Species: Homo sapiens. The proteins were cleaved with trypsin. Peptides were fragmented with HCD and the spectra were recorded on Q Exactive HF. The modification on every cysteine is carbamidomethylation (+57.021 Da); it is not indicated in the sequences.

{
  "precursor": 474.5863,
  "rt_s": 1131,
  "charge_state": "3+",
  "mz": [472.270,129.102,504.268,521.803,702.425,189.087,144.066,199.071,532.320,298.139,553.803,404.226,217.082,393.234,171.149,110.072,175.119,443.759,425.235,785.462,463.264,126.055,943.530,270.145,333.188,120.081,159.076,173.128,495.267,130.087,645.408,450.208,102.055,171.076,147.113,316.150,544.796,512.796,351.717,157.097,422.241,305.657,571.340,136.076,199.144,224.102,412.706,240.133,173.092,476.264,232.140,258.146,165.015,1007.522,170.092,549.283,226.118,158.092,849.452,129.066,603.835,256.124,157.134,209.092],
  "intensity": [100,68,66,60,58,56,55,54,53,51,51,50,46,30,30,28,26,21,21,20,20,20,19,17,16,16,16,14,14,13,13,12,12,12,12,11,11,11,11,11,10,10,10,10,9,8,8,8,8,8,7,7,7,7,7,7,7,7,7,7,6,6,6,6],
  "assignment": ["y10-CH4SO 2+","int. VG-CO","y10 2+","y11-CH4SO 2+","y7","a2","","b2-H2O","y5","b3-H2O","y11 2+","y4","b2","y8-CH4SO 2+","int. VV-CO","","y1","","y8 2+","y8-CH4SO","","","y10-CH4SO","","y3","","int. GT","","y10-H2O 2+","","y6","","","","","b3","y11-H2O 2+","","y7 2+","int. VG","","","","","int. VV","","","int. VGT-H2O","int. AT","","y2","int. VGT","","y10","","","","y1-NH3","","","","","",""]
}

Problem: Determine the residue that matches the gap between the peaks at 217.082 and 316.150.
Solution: Measured gap 99.068 versus residue mass 99.068: a match to valine (V).

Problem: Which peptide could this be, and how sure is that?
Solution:
- DTVVGTM[Oxidation]GLKATGR: almost certain, 99%

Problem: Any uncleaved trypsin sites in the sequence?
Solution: 1 found, after K10.

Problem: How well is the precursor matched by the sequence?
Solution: Calc. m/z 474.5854, error +1.9 ppm.